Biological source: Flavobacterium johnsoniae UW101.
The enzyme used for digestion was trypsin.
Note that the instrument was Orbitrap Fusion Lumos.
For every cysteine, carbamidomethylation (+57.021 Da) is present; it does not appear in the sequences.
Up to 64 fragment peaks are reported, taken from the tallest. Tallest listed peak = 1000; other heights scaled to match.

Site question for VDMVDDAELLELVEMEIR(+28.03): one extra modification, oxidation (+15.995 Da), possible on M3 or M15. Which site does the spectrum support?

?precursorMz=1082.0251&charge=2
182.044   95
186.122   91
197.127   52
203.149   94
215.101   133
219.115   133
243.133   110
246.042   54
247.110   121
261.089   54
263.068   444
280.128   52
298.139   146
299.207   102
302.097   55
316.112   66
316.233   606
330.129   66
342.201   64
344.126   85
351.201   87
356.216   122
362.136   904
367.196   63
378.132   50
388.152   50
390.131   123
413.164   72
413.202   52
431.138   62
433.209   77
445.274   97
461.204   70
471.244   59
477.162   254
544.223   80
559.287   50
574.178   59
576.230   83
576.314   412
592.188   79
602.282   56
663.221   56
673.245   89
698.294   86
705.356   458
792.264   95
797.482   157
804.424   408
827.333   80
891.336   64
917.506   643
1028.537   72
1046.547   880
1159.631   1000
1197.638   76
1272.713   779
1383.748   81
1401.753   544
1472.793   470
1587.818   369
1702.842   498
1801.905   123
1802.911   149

The site is M3, and the peptide is written VDM(+15.99)VDDAELLELVEMEIR(+28.03). Ion(s) b(3) at 362.136, y(8) at 1046.547 and y(9) at 1159.631: match for M3, no match for M15.

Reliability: good, 90%
Ion assignments:
* 203.149 = y(1)
* 316.233 = y(2)
* 445.274 = y(3)
* 576.314 = y(4)
* 705.356 = y(5)
* 804.424 = y(6)
* 917.506 = y(7)
* 1046.547 = y(8)
* 1159.631 = y(9)
* 1272.713 = y(10)
* 1401.753 = y(11)
* 1472.793 = y(12)
* 1587.818 = y(13)
* 1702.842 = y(14)
* 1801.905 = y(15)
* 215.101 = b(2)
* 362.136 = b(3)
* 461.204 = b(4)
* 576.230 = b(5)
* 891.336 = b(8)
* 186.122 = y(1)-NH3
* 299.207 = y(2)-NH3
* 559.287 = y(4)-NH3
* 1028.537 = y(8)-H2O
* 1383.748 = y(11)-H2O
* 298.139 = b(3)-CH4SO
* 344.126 = b(3)-H2O
* 673.245 = b(6)-H2O
* 698.294 = b(7)-CH4SO
* 827.333 = b(8)-CH4SO
* 433.209 = a(4)
* 219.115 = internal-M(+15.99)V-CO
* 243.133 = internal-EL
* 247.110 = internal-M(+15.99)V
* 261.089 = internal-EM
* 263.068 = internal-DM(+15.99)
* 302.097 = internal-DDA
* 316.112 = internal-DAE
* 330.129 = internal-VDD
* 342.201 = internal-ELV
* 356.216 = internal-ELL
* 390.131 = internal-EME
* 431.138 = internal-DDAE
* 471.244 = internal-ELVE
* 477.162 = internal-DM(+15.99)VD
* 1802.911 = y(15) isotope